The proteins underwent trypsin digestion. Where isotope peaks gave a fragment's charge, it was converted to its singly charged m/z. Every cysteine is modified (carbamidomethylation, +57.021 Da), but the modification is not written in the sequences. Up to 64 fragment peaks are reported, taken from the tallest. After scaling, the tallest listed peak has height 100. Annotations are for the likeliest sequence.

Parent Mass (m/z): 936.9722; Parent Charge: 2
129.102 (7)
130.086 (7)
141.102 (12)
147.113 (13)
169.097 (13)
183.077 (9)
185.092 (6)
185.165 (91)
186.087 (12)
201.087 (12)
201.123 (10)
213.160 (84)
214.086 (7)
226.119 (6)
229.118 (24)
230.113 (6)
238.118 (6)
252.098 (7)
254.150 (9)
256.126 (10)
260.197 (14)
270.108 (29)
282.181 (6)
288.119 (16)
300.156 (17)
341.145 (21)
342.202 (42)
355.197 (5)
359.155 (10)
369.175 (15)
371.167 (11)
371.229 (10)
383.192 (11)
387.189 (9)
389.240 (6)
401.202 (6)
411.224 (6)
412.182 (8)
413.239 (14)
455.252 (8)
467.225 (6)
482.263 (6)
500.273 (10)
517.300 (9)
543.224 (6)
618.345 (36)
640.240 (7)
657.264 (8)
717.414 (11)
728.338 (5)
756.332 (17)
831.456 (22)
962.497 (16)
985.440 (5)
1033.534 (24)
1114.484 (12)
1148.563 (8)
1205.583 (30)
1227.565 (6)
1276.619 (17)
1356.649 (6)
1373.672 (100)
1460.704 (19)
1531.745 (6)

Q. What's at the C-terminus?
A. K, lysine.

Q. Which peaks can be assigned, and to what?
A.
129.102 y1-H2O
130.086 y1-NH3
141.102 int PA-CO
147.113 y1
169.097 int PA
183.077 int EA-H2O
185.092 int SP
185.165 a2
201.087 int EA
201.123 int VT
213.160 b2
226.119 int PAG
229.118 int VE
230.113 int TQ
260.197 y2
270.108 int EAS-H2O
288.119 int EAS
300.156 int VEA
341.145 int PAGD
342.202 b3
359.155 int TQE
371.229 y3-H2O
387.189 int VEAS
389.240 y3
412.182 int PAGDA
413.239 b4
482.263 b5-H2O
500.273 b5
517.300 y4
543.224 int PAGDAM
618.345 y5
717.414 y6
831.456 y7
962.497 y8
1033.534 y9
1148.563 y10
1205.583 y11
1276.619 y12
1356.649 b14
1373.672 y13
1460.704 y14
1531.745 y15

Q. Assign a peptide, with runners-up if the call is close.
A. IVEASPAGDAMNVTQEIK
Confidence in the match: secure

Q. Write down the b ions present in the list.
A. b2, b3, b4, b5 and b14.

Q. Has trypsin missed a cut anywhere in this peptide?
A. No missed sites.

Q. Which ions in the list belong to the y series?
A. y1, y2, y3, y4, y5, y6, y7, y8, y9, y10, y11, y12, y13, y14 and y15.

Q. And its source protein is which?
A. SFRICE_003467 (SFRICE_003467, A0A2H1V266, Spodoptera frugiperda), residues 239 to 256 (other genes whose proteins hold it: 1).